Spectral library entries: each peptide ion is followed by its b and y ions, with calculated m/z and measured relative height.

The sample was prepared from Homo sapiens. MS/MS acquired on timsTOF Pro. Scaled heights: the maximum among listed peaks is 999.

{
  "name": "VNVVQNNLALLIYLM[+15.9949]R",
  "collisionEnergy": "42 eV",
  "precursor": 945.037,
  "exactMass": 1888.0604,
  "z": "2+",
  "ions": [[214.119, 999, "b(2)"], [313.187, 975, "b(3)"], [412.255, 428, "b(4)"], [435.238, 293, "y(3)"], [540.314, 365, "b(5)"], [598.302, 809, "y(4)"], [654.357, 79, "b(6)"], [711.386, 198, "y(5)"], [768.400, 349, "b(7)"], [824.470, 864, "y(6)"], [881.484, 79, "b(8)"], [937.554, 547, "y(7)"], [952.521, 349, "b(9)"], [1008.591, 484, "y(8)"], [1065.605, 238, "b(10)"], [1121.675, 325, "y(9)"], [1349.761, 190, "y(11)"], [1454.837, 79, "b(13)"], [1477.820, 119, "y(12)"]]
}

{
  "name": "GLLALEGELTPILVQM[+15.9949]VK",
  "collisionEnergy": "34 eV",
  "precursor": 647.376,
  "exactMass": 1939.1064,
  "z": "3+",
  "ions": [[284.197, 619, "b(3)"], [355.234, 365, "b(4)"], [393.217, 595, "y(3)"], [468.318, 389, "b(5)"], [472.286, 602, "y(8)++"], [521.275, 587, "y(4)"], [597.361, 341, "b(6)"], [620.344, 531, "y(5)"], [654.382, 174, "b(7)"], [733.428, 999, "y(6)"], [783.425, 412, "b(8)"], [846.512, 301, "y(7)"], [885.508, 246, "y(16)++"], [896.509, 238, "b(9)"], [943.565, 928, "y(8)"], [997.556, 166, "b(10)"], [1044.612, 365, "y(9)"], [1157.696, 285, "y(10)"]]
}

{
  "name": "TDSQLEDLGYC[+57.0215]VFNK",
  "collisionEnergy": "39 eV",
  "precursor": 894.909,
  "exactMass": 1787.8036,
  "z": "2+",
  "ions": [[261.156, 759, "y(2)"], [304.114, 842, "b(3)"], [408.224, 879, "y(3)"], [432.173, 578, "b(4)"], [507.293, 915, "y(4)"], [545.257, 734, "b(5)"], [667.323, 999, "y(5)"], [674.299, 493, "b(6)"], [789.326, 602, "b(7)"], [830.387, 578, "y(6)"], [887.408, 541, "y(7)"], [902.410, 433, "b(8)"], [959.432, 674, "b(9)"], [1000.492, 120, "y(8)"], [1115.519, 144, "y(9)"], [1244.562, 361, "y(10)"]]
}

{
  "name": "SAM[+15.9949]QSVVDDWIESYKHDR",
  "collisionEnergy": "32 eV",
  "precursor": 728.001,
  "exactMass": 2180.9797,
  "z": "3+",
  "ions": [[290.146, 183, "y(2)"], [306.112, 197, "b(3)"], [403.201, 314, "y(6)++"], [427.205, 246, "y(3)"], [434.170, 288, "b(4)"], [467.723, 193, "y(7)++"], [521.202, 151, "b(5)"], [524.265, 203, "y(8)++"], [555.300, 174, "y(4)"], [617.304, 370, "y(9)++"], [620.271, 170, "b(6)"], [674.818, 236, "y(10)++"], [718.363, 177, "y(5)"], [719.339, 311, "b(7)"], [732.331, 370, "y(11)++"], [781.865, 429, "y(12)++"], [805.395, 432, "y(6)"], [831.400, 999, "y(13)++"], [874.916, 806, "y(14)++"], [934.438, 265, "y(7)"], [938.945, 350, "y(15)++"], [1012.463, 167, "y(16)++"], [1047.522, 170, "y(8)"], [1047.981, 213, "y(17)++"], [1135.472, 85, "b(10)"], [1233.601, 115, "y(9)"], [1463.655, 85, "y(11)"]]
}

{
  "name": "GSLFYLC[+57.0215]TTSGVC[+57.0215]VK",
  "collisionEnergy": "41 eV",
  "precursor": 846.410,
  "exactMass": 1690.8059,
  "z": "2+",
  "ions": [[258.145, 983, "b(3)"], [568.277, 476, "b(5)"], [750.381, 714, "y(7)"], [851.429, 999, "y(8)"], [1011.460, 698, "y(9)"], [1124.544, 539, "y(10)"]]
}

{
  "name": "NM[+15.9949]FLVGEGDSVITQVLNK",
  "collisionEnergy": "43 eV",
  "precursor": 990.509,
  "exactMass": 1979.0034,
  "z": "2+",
  "ions": [[261.156, 213, "y(2)"], [262.086, 462, "b(2)"], [374.240, 461, "y(3)"], [409.154, 788, "b(3)"], [473.308, 195, "y(4)"], [522.238, 999, "b(4)"], [601.367, 245, "y(5)"], [621.307, 684, "b(5)"], [678.328, 120, "b(6)"], [702.414, 375, "y(6)"], [807.371, 191, "b(7)"], [815.499, 158, "y(7)"], [864.392, 80, "b(8)"], [914.567, 70, "y(8)"], [979.419, 74, "b(9)"], [1001.599, 133, "y(9)"], [1066.451, 41, "b(10)"], [1116.626, 46, "y(10)"], [1165.519, 50, "b(11)"], [1173.647, 238, "y(11)"], [1278.604, 43, "b(12)"], [1302.690, 84, "y(12)"], [1359.711, 278, "y(13)"], [1379.651, 5, "b(13)"], [1458.780, 126, "y(14)"], [1507.710, 5, "b(14)"], [1571.864, 23, "y(15)"], [1606.778, 26, "b(15)"]]
}

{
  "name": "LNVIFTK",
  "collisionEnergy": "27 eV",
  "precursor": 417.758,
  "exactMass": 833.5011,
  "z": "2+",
  "ions": [[228.134, 394, "b(2)"], [248.160, 281, "y(2)"], [327.203, 561, "b(3)"], [395.229, 594, "y(3)"], [508.313, 999, "y(4)"], [607.381, 535, "y(5)"], [721.424, 302, "y(6)"]]
}

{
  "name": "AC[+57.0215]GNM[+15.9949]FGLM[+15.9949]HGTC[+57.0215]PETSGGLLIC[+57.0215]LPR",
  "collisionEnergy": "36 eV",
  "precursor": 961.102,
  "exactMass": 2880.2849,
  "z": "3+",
  "ions": [[289.096, 562, "b(3)"], [385.256, 737, "y(3)"], [403.139, 369, "b(4)"], [545.286, 446, "y(4)"], [550.175, 776, "b(5)"], [593.834, 630, "y(11)++"], [655.260, 931, "b(12)++"], [658.356, 640, "y(12)++"], [658.370, 582, "y(5)"], [697.243, 582, "b(6)"], [706.882, 524, "y(13)++"], [735.275, 795, "b(13)++"], [754.265, 97, "b(7)"], [771.455, 630, "y(6)"], [786.897, 242, "y(14)++"], [865.932, 495, "y(16)++"], [884.539, 562, "y(7)"], [898.847, 873, "b(16)++"], [941.560, 543, "y(8)"], [998.582, 349, "y(9)"], [1055.926, 669, "b(20)++"], [1093.032, 699, "y(20)++"], [1112.468, 999, "b(21)++"], [1186.661, 475, "y(11)"], [1325.616, 534, "y(24)++"], [1412.757, 863, "y(13)"], [1469.543, 301, "b(13)"]]
}

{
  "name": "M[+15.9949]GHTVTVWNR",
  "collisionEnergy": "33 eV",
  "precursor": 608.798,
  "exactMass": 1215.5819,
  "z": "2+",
  "ions": [[342.123, 333, "b(3)"], [443.171, 520, "b(4)"], [475.241, 502, "y(3)"], [542.239, 424, "b(5)"], [574.310, 466, "y(4)"], [643.287, 375, "b(6)"], [675.357, 406, "y(5)"], [774.426, 999, "y(6)"], [875.473, 369, "y(7)"], [1012.532, 363, "y(8)"], [1069.554, 212, "y(9)"]]
}

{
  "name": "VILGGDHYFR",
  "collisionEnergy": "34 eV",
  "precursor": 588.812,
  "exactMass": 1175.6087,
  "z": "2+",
  "ions": [[322.187, 886, "y(2)"], [485.251, 490, "y(3)"], [622.310, 999, "y(4)"], [851.379, 961, "y(7)"], [964.464, 792, "y(8)"]]
}